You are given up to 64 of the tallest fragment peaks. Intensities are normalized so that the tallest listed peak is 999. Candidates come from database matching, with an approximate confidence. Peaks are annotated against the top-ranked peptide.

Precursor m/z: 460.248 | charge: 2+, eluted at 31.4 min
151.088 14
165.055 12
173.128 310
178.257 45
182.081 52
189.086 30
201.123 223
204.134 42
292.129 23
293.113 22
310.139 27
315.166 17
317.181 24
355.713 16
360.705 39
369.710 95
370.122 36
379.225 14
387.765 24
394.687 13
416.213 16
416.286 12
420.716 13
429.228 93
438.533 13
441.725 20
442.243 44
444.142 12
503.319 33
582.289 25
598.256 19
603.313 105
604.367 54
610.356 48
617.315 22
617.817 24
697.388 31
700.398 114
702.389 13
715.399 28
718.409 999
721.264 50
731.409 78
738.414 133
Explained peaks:
b(7): 738.414
y(5): 603.313
b(7)^2: 369.710
y(6): 731.409
y(1): 182.081
b(6): 610.356
b(7)-H2O^2: 360.705
b(2): 189.086
y(2): 310.139
b(3): 317.181
y(2)-H2O: 292.129
y(2)-NH3: 293.113
Candidate: TSKPPVQY
Posterior probability: 0.95
Modifications: none | Monoisotopic mass: 918.4811 Da | Intensity explained: 22% | Backbone bonds with an ion: 4 of 7 | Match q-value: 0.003 | From protein: Phospholipase ABHD3 (ABHD3, Q8WU67) | Location: 100-107 | Neutral mass: 918.481 Da | Residues whose order the peaks leave open: T1-S2, P4-V6
Probably mixed in: TVNTSLVGK (2+), giving b(2) 201.123, y(2) 204.134, b(3) 315.166, b(4) 416.213, y(4) 416.286, y(5) 503.319, y(6) 604.367, b(7) 715.399, y(7) 718.409

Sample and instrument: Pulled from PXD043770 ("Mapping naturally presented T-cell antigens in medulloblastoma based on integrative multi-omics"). Source organism: Homo sapiens. Sample details: material: brain tumor tissue; clinical group: medulloblastoma; extract: HLA class I immunoprecipitation (W6/32). The peptides were measured without protease digestion. Acquisition: CID on Orbitrap Fusion Lumos.